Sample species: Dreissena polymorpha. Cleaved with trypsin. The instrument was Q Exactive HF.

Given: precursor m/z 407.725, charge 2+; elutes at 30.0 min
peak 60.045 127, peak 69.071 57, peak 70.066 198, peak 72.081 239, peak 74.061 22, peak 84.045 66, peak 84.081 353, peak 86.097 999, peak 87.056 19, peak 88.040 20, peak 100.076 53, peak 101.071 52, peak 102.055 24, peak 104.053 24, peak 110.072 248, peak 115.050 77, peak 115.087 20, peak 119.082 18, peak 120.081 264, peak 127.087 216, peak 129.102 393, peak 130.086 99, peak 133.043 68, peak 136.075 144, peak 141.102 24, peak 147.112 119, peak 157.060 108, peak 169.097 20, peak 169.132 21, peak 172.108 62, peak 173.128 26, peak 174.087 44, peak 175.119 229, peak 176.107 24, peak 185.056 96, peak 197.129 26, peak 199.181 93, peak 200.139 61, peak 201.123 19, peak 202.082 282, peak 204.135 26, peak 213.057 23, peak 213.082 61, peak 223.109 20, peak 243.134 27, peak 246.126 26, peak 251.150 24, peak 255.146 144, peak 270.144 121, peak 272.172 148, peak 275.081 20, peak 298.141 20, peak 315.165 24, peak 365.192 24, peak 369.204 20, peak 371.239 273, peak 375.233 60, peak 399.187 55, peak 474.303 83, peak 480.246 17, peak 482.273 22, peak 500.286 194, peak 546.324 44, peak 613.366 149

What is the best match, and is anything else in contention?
{"SNLEVPR": "99%"}

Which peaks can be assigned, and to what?
mz,ion
60.045,a1
70.066,immonium P
72.081,immonium V
84.045,immonium E-H2O
86.097,immonium L/I
87.056,immonium N
102.055,immonium E
169.132,int(VP-CO)
174.087,a2
175.119,y1
185.056,b2-NH3
197.129,int(VP)
202.082,b2
243.134,int(LE)
255.146,y2-NH3
272.172,y2
298.141,b3-NH3
315.165,b3
371.239,y3
482.273,y4-H2O
500.286,y4
613.366,y5

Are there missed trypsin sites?
No, none.